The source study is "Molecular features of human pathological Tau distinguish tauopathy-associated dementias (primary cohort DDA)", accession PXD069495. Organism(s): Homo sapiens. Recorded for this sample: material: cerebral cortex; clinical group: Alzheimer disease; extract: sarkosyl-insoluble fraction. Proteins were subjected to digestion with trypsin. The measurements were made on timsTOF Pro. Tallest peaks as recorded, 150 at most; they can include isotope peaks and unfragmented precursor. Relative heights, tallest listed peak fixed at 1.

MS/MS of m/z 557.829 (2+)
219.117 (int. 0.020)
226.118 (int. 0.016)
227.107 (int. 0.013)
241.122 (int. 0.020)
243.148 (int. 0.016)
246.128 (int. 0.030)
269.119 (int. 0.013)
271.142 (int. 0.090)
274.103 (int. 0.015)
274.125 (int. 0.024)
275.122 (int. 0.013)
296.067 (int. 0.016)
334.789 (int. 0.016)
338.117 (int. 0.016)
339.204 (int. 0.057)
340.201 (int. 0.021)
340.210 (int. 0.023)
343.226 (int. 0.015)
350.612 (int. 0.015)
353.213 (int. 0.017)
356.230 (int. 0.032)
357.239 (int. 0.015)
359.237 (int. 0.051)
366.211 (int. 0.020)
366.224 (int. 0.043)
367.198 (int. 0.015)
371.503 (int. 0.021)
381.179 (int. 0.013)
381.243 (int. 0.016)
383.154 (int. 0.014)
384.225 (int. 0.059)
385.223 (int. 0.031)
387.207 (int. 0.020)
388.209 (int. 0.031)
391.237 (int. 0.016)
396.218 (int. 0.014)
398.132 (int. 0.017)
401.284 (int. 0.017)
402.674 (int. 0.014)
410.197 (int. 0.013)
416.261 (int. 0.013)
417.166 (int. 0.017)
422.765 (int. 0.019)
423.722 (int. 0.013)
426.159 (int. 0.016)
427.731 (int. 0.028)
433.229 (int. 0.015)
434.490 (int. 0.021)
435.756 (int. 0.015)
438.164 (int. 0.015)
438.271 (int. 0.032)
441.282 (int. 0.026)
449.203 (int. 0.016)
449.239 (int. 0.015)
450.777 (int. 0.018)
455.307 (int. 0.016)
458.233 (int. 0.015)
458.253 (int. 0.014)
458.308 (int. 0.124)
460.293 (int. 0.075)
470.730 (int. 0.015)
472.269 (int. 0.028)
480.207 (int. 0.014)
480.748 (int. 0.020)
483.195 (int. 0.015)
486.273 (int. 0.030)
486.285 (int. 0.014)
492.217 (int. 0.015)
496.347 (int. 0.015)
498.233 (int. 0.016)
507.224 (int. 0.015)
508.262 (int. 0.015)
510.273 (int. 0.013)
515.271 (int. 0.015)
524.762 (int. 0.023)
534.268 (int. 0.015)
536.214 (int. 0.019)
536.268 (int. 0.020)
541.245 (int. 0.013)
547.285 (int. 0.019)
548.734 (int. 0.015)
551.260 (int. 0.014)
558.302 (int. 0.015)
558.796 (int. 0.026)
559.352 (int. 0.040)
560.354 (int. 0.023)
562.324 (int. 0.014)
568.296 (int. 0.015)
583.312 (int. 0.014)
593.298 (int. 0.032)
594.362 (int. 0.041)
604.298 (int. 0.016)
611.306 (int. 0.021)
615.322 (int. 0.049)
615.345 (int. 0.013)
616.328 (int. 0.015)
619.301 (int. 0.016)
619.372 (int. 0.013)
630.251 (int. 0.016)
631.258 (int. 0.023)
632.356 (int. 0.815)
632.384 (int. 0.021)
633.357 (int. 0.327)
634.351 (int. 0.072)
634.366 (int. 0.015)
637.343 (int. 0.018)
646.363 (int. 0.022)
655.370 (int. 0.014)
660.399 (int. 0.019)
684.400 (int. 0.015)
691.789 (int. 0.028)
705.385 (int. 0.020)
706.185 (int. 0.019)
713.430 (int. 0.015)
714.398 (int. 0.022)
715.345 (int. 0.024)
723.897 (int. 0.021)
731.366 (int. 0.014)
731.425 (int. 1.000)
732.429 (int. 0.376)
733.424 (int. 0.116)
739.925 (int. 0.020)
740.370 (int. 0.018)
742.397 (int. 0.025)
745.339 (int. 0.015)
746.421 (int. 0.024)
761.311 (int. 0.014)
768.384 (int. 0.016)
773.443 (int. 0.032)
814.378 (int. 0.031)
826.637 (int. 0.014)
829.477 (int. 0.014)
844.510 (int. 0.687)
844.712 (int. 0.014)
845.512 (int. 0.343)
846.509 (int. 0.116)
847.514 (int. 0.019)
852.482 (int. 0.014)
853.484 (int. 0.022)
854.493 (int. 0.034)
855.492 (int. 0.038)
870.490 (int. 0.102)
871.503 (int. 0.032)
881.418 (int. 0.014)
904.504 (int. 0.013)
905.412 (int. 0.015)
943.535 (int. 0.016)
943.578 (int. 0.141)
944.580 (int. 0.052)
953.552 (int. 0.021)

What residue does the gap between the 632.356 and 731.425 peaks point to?
The spacing comes out at 99.069. That corresponds to valine (V), residue mass 99.068.

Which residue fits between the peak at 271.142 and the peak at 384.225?
They sit 113.083 apart, and that matches leucine or isoleucine (L/I) (residue mass 113.084).

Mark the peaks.
243.15 a3
246.13 int VC[+71.0371]-CO
271.14 b3
274.13 int VC[+71.0371]
356.23 a4
359.24 y3
366.21 y6++
367.20 b4-NH3
384.23 b4
387.21 int LVC[+71.0371]
441.28 y4-NH3
458.31 y4
486.27 int VLVC[+71.0371]
615.32 y5-NH3
616.33 y5-NH3 isotope
632.36 y5
633.36 y5 isotope
634.37 y5 2nd isotope
714.40 y6-NH3
731.43 y6
732.43 y6 isotope
844.51 y7
845.51 y7 isotope
846.51 y7 2nd isotope
847.51 y7 3rd isotope
943.58 y8
944.58 y8 isotope

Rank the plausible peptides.
GNVLVC[+71.0371]VLAR [99%]

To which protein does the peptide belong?
Hemoglobin subunit delta (HBD, P02042), residues 108 to 117.

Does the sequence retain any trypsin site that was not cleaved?
Zero missed sites.

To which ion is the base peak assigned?
The peak at m/z 731.425 is y6: the last 6 residues (VCVLAR), charge 1+.